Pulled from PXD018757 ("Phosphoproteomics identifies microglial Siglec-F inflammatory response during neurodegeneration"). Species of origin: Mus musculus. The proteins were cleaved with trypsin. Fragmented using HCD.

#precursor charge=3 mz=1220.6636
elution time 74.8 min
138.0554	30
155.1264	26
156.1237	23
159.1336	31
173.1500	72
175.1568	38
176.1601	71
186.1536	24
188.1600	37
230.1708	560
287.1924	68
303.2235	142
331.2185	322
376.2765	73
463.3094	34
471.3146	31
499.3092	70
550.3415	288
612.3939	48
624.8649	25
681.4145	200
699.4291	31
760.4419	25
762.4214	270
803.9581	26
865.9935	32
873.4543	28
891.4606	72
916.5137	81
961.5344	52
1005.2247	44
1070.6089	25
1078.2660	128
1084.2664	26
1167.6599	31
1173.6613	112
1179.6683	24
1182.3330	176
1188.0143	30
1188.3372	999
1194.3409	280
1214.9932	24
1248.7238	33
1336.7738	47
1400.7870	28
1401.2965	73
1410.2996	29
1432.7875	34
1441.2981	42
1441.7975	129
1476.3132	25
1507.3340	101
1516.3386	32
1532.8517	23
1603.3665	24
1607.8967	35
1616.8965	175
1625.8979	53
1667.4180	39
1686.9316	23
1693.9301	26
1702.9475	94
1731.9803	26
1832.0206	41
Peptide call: [TMT6plex]-TPALS[Phospho]PQRPLTTQQPQSGTLK[TMT6plex]EPDSSK[TMT6plex], 80%; alternatively [TMT6plex]-TPALSPQRPLT[Phospho]TQQPQSGTLK[TMT6plex]EPDSSK[TMT6plex], 10%; alternatively [TMT6plex]-TPALSPQRPLTT[Phospho]QQPQSGTLK[TMT6plex]EPDSSK[TMT6plex], 5%
Positional isomers that this scan does not fully resolve.
Protein match: Synapsin-2 (Syn2, Q64332)
Measured neutral mass: 3658.969 Da
Assignments, taking the likeliest candidate:
y1 +K[TMT6plex]: 376.2765
y2 +S: 463.3094
y3 +S: 550.3415
y5 +PD: 762.4214
y6 +E: 891.4606
y7 +K[TMT6plex]: 1248.7238
y7^2: 624.8649
y10^2 +GTL: 760.4419
y11^2 +S: 803.9581
y13 +PQ: 1832.0206
y13^2: 916.5137
y22^2: 1441.2981
b1 +[TMT6plex]-T: 331.2185
b3 +PA: 499.3092
b4 +L: 612.3939
y6-H2O: 873.4543
y22-NH3^2: 1432.7875
b14-H3PO4^2: 865.9935
b22-H3PO4^2: 1400.7870
a1: 303.2235
a3: 471.3146
parent-NH3^3: 1214.9932
cleaved tag: 230.1708
b22-H3PO4^2 13C: 1401.2965
y22^2 13C: 1441.7975